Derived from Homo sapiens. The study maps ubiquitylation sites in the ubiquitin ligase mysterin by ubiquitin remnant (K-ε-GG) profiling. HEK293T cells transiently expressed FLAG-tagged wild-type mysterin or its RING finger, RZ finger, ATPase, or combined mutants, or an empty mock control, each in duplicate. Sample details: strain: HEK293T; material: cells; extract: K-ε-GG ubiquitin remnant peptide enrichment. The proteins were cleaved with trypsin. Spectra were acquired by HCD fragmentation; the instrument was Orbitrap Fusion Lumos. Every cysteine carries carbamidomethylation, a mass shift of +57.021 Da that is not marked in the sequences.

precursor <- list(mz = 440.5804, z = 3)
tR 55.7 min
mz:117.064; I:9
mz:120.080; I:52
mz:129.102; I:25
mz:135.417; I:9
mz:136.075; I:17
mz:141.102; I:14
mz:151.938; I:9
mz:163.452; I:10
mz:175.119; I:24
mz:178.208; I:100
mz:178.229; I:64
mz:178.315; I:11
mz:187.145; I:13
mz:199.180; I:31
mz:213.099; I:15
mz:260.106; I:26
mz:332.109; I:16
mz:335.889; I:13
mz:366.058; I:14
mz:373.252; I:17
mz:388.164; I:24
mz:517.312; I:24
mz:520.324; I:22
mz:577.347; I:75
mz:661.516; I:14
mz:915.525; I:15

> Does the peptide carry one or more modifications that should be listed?
Yes (a diglycine remnant of ubiquitin on K5).

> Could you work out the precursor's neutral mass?
By the relation M = (m/z − 1.00728) × 3, M is 1318.719 Da.

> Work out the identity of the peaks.
175.119	y1 +R
373.252	y3 +VV
520.324	y4 +F
577.347	y5 +G
260.106	b2 +MQ
388.164	b3 +Q
120.080	immonium F

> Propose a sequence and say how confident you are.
{"MQQLK(+114.04)GFVVR": 0.99}